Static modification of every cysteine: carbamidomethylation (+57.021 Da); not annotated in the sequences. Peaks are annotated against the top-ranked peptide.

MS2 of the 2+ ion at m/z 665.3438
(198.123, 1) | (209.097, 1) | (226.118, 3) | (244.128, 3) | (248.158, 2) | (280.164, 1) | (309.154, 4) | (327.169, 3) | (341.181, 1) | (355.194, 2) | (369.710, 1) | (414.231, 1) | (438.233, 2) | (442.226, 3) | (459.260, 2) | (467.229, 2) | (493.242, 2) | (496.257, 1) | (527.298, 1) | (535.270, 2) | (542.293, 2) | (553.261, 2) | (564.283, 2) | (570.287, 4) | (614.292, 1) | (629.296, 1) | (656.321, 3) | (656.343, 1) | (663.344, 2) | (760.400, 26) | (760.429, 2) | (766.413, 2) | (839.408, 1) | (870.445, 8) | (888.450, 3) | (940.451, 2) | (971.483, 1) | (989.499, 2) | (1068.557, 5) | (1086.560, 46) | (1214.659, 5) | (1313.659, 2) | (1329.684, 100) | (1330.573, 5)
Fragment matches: 248.16 (y(2)), 493.24 (y(5)), 564.28 (y(6)), 663.34 (y(7)), 760.40 (y(8)), 888.45 (y(9)), 989.50 (y(10)), 1086.56 (y(11)), 1214.66 (y(12)), 244.13 (b(2)), 341.18 (b(3)), 442.23 (b(4)), 570.29 (b(5)), 766.41 (b(7)), 870.45 (y(9)-H2O), 971.48 (y(10)-H2O), 1068.56 (y(11)-H2O), 535.27 (y(11)-NH3++), 226.12 (b(2)-H2O), 553.26 (b(5)-NH3), 414.23 (a(4)), 542.29 (a(5)), 656.34 (precursor-H2O++), 1329.68 (precursor)
First choice: DKPTQPVAGGMTK, almost certain, 99%
Elemental formula: C56H96N16O19S; Calculated mass: 1328.6758 Da; Explained intensity: 85%; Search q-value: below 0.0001

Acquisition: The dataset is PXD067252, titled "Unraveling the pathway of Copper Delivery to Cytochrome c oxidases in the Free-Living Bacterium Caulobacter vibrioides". Sampled organism(s): Caulobacter vibrioides NA1000. Conditions of this sample: strain: NA1000; material: whole cells. Digestion: trypsin. The mass spectrometer was timsTOF Pro.